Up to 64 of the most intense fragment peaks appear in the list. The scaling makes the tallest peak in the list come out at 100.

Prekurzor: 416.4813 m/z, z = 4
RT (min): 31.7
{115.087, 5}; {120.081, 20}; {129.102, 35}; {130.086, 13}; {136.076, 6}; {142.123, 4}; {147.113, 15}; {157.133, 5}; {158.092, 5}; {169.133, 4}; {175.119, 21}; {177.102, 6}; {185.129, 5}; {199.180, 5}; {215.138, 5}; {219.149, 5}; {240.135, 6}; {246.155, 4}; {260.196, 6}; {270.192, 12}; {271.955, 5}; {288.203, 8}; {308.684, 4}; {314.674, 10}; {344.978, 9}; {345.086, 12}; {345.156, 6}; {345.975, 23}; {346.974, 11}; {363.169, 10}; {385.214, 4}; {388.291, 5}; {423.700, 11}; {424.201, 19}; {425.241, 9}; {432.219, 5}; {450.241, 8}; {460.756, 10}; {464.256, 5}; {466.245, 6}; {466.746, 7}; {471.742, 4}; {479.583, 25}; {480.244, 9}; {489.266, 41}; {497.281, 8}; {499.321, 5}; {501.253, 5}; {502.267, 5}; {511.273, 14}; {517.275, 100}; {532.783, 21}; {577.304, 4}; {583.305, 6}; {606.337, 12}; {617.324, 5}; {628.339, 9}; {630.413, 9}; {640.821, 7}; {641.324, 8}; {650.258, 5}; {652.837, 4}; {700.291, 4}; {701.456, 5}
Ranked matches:
* ILRDTSGASRGVGFAR, secure
PTMs: none; Formula: C70H119N25O22; Monoisotopic mass: 1661.8962 Da; Precursor mass error: -0.0 ppm; Source protein: RNA-binding motif, single-stranded-interacting protein 2 (Rbms2, Q8VC70); Position in protein: 168-183; Taxon: Mus musculus; Precursor neutral mass: 1661.896 Da; Stretches of unproven order: S9-R10, G11-V12, G13-F14
Annotated peaks: {"imm(F)": 120.081, "y1-NH3": 158.092, "y1": 175.119, "a2": 199.180, "y2": 246.155, "int(LR)": 270.192, "y8²⁺": 425.241, "y4": 450.241, "y9²⁺": 460.756, "y14³⁺": 479.583, "y10²⁺": 489.266, "y15³⁺": 517.275, "y11²⁺": 532.783, "y12²⁺": 583.305, "y6": 606.337, "y13²⁺": 640.821, "y13²⁺+i": 641.324}

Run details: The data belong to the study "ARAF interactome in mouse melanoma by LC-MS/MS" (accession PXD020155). Taxonomy: Mus musculus. Conditions of this sample: strain: NRAS-mutated mouse melanoma cells; material: cultured melanoma cells; medium: HAM F-12 with 10% fetal bovine serum; extract: anti-ARAF immunoprecipitation, on-bead tryptic digest. Digestion of the proteins employed trypsin. The fragmentation method was HCD, and the measurements were made on Q Exactive HF-X.